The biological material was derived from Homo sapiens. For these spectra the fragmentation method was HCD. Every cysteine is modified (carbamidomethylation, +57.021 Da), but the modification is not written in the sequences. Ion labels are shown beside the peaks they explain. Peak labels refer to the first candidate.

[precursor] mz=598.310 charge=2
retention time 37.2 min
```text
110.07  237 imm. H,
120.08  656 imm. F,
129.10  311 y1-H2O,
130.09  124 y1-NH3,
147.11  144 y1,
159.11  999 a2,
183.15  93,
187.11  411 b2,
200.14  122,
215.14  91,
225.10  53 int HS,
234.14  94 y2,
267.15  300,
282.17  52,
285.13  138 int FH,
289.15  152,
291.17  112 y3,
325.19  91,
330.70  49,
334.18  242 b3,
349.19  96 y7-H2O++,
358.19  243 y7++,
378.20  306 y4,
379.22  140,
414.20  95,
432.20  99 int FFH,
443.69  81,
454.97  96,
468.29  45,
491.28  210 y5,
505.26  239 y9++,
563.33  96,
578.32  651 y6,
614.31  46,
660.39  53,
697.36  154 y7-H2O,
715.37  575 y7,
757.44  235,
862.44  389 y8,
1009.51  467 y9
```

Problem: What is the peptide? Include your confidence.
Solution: SVFFHSLSGSK
Assignment confidence: 99%
Could also be: -

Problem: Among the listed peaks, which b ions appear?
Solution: b2 and b3.

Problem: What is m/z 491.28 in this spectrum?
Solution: m/z 491.28 is assigned as y5, that is, the last 5 residues (LSGSK), charge 1+.

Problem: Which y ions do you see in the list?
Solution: y1, y2, y3, y4, y5, y6, y7, y8 and y9.